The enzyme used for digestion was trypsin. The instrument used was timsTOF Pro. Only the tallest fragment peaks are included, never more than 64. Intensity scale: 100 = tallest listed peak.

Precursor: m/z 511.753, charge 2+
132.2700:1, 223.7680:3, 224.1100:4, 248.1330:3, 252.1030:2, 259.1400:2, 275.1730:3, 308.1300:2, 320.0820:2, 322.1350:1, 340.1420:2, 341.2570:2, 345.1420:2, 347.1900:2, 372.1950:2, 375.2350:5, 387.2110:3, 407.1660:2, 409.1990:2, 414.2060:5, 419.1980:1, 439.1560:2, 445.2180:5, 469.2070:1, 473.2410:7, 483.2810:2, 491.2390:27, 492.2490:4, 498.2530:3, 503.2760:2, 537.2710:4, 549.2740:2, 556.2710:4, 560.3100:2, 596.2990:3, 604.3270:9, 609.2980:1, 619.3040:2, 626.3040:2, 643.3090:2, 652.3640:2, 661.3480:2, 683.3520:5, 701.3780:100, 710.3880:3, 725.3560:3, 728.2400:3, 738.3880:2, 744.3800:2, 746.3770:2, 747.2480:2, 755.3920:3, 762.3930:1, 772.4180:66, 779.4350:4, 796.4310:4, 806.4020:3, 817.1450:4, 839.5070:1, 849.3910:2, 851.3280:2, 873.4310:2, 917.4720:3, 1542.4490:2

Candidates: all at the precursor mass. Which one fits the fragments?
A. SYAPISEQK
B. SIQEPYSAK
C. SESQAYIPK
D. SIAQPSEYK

Candidate A. Matched b and y ions per candidate: 8 for A, 0 for B, 0 for C and 0 for D.

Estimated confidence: 0.98
Matched peaks: 275.1730 y2; 322.1350 b3; 419.1980 b4; 473.2410 y4-H2O; 491.2390 y4; 604.3270 y5; 619.3040 b6; 701.3780 y6; 755.3920 y7-NH3; 772.4180 y7; 917.4720 y8-H2O